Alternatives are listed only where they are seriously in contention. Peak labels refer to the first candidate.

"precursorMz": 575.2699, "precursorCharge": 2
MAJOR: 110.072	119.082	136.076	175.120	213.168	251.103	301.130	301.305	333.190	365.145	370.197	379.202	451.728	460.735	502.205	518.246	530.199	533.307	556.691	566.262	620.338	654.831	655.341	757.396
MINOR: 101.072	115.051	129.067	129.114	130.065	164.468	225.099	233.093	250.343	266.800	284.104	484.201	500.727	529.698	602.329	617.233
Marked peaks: y6 = 620.34 | y7++ = 379.20 | y7 = 757.40 | y8++ = 460.74 | Imm-H = 110.07 | y9++ = 518.25 | y5 = 533.31 | b5 = 530.20 | int(YH) = 301.13 | y7-H2O++ = 370.20 | y1 = 175.12 | prec-H2O++ = 566.26 | y8-H2O++ = 451.73 | Imm-Y = 136.08 | a5 = 502.21 | y3 = 333.19 | int(HS) = 225.10 | y6-H2O = 602.33 | b2 = 115.05 | b6 = 617.23 | Imm-R = 129.11
Best match: GGN[Deamidated]YHSSLGTR 0.99
Error: +3.6 ppm; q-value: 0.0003; Species: Homo sapiens; Precursor neutral mass: 1148.525 Da

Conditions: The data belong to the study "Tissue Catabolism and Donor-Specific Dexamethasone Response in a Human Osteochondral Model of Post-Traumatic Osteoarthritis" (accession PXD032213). The sample comes from Homo sapiens. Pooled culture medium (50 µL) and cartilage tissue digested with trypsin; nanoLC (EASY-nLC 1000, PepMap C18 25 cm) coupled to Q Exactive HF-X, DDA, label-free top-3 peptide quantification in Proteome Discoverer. Recorded for this sample: material: articular cartilage; clinical group: normal (Collins grade 0-1); treatment: no treatment; time: 21 days culture; medium: low-glucose phenol red-free DMEM. Digested with trypsin. Spectra were recorded on Q Exactive HF-X using HCD fragmentation.